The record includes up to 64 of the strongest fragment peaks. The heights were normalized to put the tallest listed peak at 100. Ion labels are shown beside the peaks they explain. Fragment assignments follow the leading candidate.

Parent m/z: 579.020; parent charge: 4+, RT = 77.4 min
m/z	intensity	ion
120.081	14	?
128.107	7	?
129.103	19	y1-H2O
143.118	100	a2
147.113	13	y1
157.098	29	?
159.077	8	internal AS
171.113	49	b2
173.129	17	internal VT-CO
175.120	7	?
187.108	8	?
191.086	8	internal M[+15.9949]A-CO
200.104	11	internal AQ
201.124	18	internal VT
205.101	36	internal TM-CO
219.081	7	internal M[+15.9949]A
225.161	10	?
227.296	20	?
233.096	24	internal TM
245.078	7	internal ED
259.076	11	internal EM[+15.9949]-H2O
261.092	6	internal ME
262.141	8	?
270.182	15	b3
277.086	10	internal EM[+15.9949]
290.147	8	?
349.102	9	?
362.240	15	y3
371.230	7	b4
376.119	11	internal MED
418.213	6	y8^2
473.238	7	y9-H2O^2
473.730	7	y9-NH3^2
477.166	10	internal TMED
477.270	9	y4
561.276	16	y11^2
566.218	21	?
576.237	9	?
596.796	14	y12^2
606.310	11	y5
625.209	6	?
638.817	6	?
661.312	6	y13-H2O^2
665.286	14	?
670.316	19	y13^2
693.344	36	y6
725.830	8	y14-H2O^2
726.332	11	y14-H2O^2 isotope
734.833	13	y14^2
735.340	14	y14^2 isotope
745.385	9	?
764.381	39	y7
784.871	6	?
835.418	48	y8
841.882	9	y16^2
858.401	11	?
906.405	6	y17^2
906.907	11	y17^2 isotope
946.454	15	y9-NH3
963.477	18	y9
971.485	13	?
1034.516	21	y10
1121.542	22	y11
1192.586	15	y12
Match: GLVTMEDVEM[+15.9949]ASAQAASEDSKK
Confidence in the match: 0.99
Lower-ranked matches: n/a
Modifications: oxidation on M10
Elemental formula: C93H157N25O39S2
Matched intensity: 78%
Cleavages seen: 18 of 21
Precursor neutral mass: 2312.051 Da
Order taken from the database: G1-L2, D7-V8, S20-K21

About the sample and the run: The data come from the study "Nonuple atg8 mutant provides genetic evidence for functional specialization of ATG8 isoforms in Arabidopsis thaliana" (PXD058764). Organism: Arabidopsis thaliana. Sample conditions: strain: Col-0; material: seedlings, 7-day-old; extract: streptavidin pull-down of biotinylated proteins, on-bead trypsin digest. Proteolytic enzyme: trypsin. Spectra were recorded on Orbitrap Exploris 480 using HCD fragmentation.